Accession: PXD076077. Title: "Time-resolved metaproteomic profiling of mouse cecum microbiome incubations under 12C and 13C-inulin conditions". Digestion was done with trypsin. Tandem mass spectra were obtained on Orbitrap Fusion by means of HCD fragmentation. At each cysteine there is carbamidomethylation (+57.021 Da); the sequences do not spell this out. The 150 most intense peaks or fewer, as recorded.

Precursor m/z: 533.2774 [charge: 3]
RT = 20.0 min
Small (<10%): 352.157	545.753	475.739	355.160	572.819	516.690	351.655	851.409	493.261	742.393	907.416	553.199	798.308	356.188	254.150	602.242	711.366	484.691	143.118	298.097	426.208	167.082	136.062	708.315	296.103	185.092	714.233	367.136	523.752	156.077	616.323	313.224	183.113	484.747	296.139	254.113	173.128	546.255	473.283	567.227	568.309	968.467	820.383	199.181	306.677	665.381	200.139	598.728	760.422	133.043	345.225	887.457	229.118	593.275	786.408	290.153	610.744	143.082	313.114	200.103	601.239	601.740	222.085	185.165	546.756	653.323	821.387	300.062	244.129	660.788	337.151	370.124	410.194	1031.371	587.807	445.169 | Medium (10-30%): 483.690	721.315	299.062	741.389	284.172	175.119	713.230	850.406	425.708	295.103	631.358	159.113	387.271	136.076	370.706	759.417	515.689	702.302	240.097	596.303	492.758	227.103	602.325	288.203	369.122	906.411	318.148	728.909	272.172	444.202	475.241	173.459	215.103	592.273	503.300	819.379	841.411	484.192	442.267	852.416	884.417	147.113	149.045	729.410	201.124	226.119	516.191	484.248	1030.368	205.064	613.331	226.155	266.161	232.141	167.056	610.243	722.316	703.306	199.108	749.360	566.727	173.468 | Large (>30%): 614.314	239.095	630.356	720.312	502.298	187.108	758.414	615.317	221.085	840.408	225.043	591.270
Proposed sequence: KALEGDPEQQDVIR (99%)
Mods: none; Molecular formula: C67H112N20O25; Monoisotopic mass: 1596.8107 Da; Error: -0.2 ppm; Matched intensity: 32%; Cleavages seen: 11 of 13; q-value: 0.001; Neutral mass: 1596.810 Da; Cleavage: one end was not made by the enzyme
Ions assigned: {"175.12": "y1+", "183.11": "b2-NH3+", "200.14": "b2+", "288.20": "y2+", "306.68": "y5-H2O++", "313.22": "b3+", "337.15": "internal PEQ-H2O", "355.16": "internal PEQ", "356.19": "b7++", "370.71": "y6-H2O++", "387.27": "y3+", "442.27": "b4+", "484.25": "y8-NH3++", "484.75": "y8-NH3++ M+1", "492.76": "y8++", "493.26": "y8++ M+1", "502.30": "y4+", "503.30": "y4+ M+1", "596.30": "b6-H2O+", "613.33": "y5-NH3+", "614.31": "b6+", "615.32": "b6+ M+1", "616.32": "b6+ M+2", "630.36": "y5+", "631.36": "y5+ M+1", "711.37": "b7+", "741.39": "y6-NH3+", "742.39": "y6-NH3+ M+1", "758.41": "y6+", "759.42": "y6+ M+1", "760.42": "y6+ M+2", "840.41": "b8+", "841.41": "b8+ M+1", "887.46": "y7+", "968.47": "b9+"}